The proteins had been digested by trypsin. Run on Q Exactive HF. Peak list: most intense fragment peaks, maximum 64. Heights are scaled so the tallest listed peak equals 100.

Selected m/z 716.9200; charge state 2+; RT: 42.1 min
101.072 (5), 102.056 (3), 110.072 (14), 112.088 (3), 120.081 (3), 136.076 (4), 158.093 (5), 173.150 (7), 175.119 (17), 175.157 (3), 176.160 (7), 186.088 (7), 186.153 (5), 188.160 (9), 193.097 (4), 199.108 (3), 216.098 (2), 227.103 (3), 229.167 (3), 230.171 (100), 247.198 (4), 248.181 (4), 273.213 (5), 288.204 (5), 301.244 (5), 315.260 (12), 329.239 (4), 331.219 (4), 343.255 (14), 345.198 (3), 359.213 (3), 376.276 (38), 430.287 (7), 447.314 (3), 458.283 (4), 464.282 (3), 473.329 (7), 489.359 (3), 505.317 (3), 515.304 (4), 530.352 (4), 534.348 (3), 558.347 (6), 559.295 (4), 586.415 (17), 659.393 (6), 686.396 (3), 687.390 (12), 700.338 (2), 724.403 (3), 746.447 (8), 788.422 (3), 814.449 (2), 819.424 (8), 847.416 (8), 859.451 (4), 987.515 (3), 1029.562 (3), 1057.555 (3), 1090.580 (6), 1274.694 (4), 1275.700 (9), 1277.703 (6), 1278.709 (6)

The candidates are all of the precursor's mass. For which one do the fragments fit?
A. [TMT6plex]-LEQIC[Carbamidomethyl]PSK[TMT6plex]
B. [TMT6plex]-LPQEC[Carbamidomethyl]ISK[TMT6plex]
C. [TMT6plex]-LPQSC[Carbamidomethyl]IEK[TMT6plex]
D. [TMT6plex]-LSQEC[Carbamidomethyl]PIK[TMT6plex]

D: [TMT6plex]-LSQEC[Carbamidomethyl]PIK[TMT6plex].

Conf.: 99%
Ions assigned: 376.28 y1 +K[TMT6plex] | 489.36 y2 +I | 586.42 y3 +P | 746.45 y4 +C[Carbamidomethyl] | 1090.58 y7 +SQE | 343.26 b1 +[TMT6plex]-L | 430.29 b2 +S | 558.35 b3 +Q | 687.39 b4 +E | 847.42 b5 +C[Carbamidomethyl] | 1057.56 b7 +PI | 315.26 a1 | 530.35 a3 | 659.39 a4 | 819.42 a5 | 1029.56 a7 | 101.07 Imm-Q | 102.06 Imm-E | 230.17 intact tag